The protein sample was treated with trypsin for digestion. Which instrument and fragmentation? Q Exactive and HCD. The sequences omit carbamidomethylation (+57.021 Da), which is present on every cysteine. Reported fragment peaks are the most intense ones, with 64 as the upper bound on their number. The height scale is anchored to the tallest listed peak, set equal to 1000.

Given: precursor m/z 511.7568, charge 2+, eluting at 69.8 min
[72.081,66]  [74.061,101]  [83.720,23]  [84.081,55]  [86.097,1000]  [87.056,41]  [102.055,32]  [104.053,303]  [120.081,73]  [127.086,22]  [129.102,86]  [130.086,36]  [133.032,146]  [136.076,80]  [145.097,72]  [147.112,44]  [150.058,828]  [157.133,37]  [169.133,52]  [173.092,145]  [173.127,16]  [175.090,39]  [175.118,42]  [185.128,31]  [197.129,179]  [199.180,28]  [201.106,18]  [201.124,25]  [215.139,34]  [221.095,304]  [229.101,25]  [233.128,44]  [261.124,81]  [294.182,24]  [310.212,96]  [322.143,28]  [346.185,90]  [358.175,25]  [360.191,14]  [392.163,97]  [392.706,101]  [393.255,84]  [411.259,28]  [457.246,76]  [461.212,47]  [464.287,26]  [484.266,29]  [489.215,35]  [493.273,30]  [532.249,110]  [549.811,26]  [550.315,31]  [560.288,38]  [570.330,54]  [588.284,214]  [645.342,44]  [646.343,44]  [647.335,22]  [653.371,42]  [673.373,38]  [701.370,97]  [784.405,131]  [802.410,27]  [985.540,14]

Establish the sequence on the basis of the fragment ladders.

Given a precursor m/z of 511.7568 and a charge of 2+, the neutral mass equals 1021.499 Da.

We read the y series from the C-terminus, starting from water plus a proton (19.018):
y1 150.058: +131.040 = M
y2 221.095: +71.037 = A
y3 322.143: +101.048 = T
Delta (MH+ - last y): 700.36 = a gap, left open

b series (read from the N-terminus; start 1.007, a proton):
b2 229.101: +228.094 = tentatively D + L/I, or E + V, or M + P, or N + N, order unknown
b3 392.163: +163.062 = Y
b4 489.215: +97.052 = P
b5 588.284: +99.069 = V
b6 701.370: +113.086 = L/I
b7 802.410: +101.040 = T
Interval from the last b ion to the full peptide (MH+ less H2O): 202.09 = tentatively A + M, or T + T, order unknown

Result: [228.094]YPVLTAM, incomplete where a mass is shown. Leu and Ile weigh the same, so both are written L.

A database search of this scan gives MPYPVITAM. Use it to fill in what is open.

228.094 Da is MP, whose residues add up to 228.093.
Its calculated mass is 1021.498 Da, and the precursor gives 1021.499.

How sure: 99%
What each peak is: 72.081 = imm. V; 74.061 = imm. T; 86.097 = imm. L/I; 104.053 = imm. M; 136.076 = imm. Y; 145.097 = internal TA-CO; 150.058 = y1; 169.133 = internal PV-CO; 173.092 = internal TA; 197.129 = internal PV; 201.106 = a2; 215.139 = internal IT; 221.095 = y2; 229.101 = b2; 233.128 = internal PY-CO; 261.124 = internal PY; 310.212 = internal PVI; 322.143 = y3; 358.175 = internal PYP; 360.191 = internal YPV; 392.163 = b3; 411.259 = internal PVIT; 457.246 = internal PYPV; 489.215 = b4; 560.288 = a5; 570.330 = internal PYPVI; 588.284 = b5; 673.373 = a6; 701.370 = b6; 784.405 = b7-H2O; 802.410 = b7